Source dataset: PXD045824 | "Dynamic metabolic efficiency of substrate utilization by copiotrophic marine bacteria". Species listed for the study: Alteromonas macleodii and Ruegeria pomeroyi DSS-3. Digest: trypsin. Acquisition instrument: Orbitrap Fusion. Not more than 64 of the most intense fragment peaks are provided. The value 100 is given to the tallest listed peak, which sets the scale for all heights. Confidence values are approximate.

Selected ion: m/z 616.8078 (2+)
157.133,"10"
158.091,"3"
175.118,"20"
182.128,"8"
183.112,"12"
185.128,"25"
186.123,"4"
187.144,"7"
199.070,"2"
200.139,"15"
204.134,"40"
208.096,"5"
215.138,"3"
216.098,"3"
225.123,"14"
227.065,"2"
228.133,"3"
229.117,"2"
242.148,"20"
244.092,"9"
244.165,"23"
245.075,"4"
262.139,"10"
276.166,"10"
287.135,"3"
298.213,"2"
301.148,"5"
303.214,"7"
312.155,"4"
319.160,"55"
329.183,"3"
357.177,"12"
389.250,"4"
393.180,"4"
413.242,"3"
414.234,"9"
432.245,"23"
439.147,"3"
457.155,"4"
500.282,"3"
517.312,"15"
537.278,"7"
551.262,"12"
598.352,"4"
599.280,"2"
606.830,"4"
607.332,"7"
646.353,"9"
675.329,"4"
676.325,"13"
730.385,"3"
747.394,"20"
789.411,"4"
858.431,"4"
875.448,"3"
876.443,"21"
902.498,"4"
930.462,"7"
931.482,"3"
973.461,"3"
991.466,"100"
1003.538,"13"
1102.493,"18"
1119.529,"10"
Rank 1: IQDETEQLTR
Confidence in the match: 99%
Mods: none; Molecular formula: C50H85N15O21; Calculated monoisotopic mass: 1231.6044 Da; Error: -2.8 ppm; Share of listed intensity explained: 48%; Bonds covered: 9 of 9; Protein match: Transcriptional regulator, RpiR family (SPO2602, Q5LQ93); Order not shown by the fragments: none
Peak annotations:
y1-NH3	158.091
y1	175.118
internal LT-CO	187.144
internal LT	215.138
internal QD-CO	216.098
b2-NH3	225.123
internal DE-H2O	227.065
b2	242.148
internal QD	244.092
internal DE	245.075
y2	276.166
a3	329.183
b3	357.177
y3	389.250
y4-NH3	500.282
y4	517.312
y9-H2O^2	551.262
y5	646.353
y6-NH3	730.385
y6	747.394
y7-H2O	858.431
y7	876.443
y8-H2O	973.461
y8	991.466
y9-NH3	1102.493
y9	1119.529
Further peaks fit a co-eluting peptide: QVTLIEEDRK/2 at m/z 615.84, with b2 228.133, y2 303.214, y5 676.325, y6 789.411, y7 902.498, y8 1003.538